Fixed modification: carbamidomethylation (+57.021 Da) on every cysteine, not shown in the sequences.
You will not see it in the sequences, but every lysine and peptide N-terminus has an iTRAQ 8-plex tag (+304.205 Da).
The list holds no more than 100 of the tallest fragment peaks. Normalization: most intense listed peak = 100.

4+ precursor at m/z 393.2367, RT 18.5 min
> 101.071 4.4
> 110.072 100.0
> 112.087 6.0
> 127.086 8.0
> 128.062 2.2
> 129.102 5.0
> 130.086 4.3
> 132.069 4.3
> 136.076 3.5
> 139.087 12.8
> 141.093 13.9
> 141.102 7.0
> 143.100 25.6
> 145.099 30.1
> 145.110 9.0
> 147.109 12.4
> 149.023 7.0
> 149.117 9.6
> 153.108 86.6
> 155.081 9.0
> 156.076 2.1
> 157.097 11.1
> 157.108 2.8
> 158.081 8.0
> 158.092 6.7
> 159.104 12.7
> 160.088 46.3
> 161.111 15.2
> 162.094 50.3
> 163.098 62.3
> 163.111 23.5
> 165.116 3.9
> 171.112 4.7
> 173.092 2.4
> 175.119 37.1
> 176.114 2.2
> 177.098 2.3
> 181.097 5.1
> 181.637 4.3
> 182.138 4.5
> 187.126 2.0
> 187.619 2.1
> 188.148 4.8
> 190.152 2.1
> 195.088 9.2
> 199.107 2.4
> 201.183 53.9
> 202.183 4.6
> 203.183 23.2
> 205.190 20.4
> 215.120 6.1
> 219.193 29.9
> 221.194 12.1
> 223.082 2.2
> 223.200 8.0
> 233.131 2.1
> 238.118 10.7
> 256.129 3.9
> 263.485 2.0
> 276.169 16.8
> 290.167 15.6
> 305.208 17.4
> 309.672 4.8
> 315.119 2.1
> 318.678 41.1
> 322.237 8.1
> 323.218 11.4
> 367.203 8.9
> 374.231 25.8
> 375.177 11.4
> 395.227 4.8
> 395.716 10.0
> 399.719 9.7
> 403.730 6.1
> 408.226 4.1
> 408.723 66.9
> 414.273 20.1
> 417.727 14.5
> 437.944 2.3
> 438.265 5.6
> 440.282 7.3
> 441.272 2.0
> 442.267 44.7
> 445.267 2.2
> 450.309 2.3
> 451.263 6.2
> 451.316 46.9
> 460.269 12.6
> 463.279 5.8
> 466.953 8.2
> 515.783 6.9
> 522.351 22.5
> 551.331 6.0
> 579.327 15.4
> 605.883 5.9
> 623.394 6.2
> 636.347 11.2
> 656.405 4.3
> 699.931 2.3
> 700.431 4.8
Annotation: 451.32 y1, 522.35 y2, 623.39 y3, 442.27 b1, 579.33 b2, 290.17 b2++, 636.35 b3, 318.68 b3++, 367.20 b4++, 417.73 b5++, 309.67 b3-H2O++, 408.72 b5-H2O++, 515.78 b7-H2O++, 414.27 a1, 551.33 a2, 238.12 internal GPT-H2O, 256.13 internal GPT, 110.07 immonium H, 305.21 intact tag
Shortlist:
- HHGPTITAK (almost certain)
PTMs: only the fixed ones
Monoisotopic mass: 1568.9248 Da
Error: -4.5 ppm
Matched intensity: 33%
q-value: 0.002
Protein's organism: Homo sapiens
Residues the ladder does not order: none

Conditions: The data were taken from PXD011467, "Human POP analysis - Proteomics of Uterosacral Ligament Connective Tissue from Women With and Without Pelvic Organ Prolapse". Source organism: Homo sapiens. Conditions of this sample: material: uterosacral ligament connective tissue. enzyme=trypsin. Tandem mass spectra were obtained on Q Exactive.